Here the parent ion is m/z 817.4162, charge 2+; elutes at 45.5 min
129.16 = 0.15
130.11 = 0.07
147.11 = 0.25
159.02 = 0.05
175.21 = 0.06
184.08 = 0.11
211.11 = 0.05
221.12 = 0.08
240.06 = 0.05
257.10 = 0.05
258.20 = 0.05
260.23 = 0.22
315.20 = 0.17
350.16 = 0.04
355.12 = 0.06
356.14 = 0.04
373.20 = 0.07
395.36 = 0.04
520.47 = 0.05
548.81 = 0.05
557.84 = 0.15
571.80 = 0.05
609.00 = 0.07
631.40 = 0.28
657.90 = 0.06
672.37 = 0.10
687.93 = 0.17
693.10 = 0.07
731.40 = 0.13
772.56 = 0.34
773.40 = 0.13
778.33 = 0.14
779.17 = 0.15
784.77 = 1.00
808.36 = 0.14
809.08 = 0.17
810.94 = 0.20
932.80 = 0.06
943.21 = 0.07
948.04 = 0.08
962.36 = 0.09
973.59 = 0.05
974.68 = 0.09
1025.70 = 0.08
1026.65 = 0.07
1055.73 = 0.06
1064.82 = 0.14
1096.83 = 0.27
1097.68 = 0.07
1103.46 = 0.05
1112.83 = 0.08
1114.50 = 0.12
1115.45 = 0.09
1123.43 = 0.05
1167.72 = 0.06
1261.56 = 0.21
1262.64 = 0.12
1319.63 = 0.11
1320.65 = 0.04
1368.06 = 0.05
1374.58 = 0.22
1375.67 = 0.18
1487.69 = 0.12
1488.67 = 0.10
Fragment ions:
y(1) +K 147.11
y(2) +I 260.23
y(3) +I 373.20
y(4) +F 520.47
y(11) 1319.63
b(2) +TG 159.02
b(3) +R 315.20
b(6) +PME 672.37
b(10) 1114.50
b(10)^2+ 557.84
b(11) +F 1261.56
b(12) +I 1374.58
b(12)^2+ 687.93
b(13) +I 1487.69
y(1)-H2O 129.16
b(4)-NH3 395.36
y(5)-H2O or b(11)^2+ 631.40
p-H2O^2+ 808.36
b(10) isotope 1115.45
b(11) isotope 1262.64
y(11) isotope 1320.65
b(12) isotope 1375.67
b(13) isotope 1488.67
Proposed peptide: TGRPMEPESEFIIK
Estimated confidence: firm
Next best: -
Elemental formula: C72H116N18O23S
Intensity explained: 40%
Bonds covered: 7 of 13
Protein match: Cadherin-20 (Cdh20, Q9Z0M3)
Position in protein: 141-154
Organism: Mus musculus
Neutral mass: 1632.818 Da

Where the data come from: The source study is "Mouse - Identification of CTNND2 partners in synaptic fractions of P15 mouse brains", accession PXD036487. Organism: Mus musculus. The sample: strain: Swiss; material: brain synaptic membrane fraction; time: postnatal day 15. Proteolytic enzyme: trypsin. Which instrument and fragmentation? Orbitrap Fusion and HCD. Fragment m/z values are accurate only to about 0.5.